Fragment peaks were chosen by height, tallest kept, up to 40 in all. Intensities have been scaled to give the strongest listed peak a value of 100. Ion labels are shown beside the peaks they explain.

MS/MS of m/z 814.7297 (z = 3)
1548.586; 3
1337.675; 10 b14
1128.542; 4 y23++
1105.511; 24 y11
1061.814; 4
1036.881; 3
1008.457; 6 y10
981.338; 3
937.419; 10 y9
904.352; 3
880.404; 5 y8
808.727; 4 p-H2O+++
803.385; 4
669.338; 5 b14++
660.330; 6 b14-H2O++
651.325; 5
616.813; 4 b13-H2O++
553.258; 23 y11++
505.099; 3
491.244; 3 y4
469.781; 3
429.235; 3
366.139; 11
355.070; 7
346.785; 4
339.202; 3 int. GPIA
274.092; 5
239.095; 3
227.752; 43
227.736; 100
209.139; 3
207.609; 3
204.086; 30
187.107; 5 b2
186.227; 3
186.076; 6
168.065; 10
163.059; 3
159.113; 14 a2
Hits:
1) SVSISHVGPIADSSPAGSSSQSQEK [0.90]
Formula: C100H164N30O41 | Precursor mass error: +0.1 ppm | Share of listed intensity explained: 32% | Residues the ladder does not order: S1-V2, S3-S14, S18-Q21, S22-K25

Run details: The proteins were cleaved with trypsin. Fragmentation: HCD.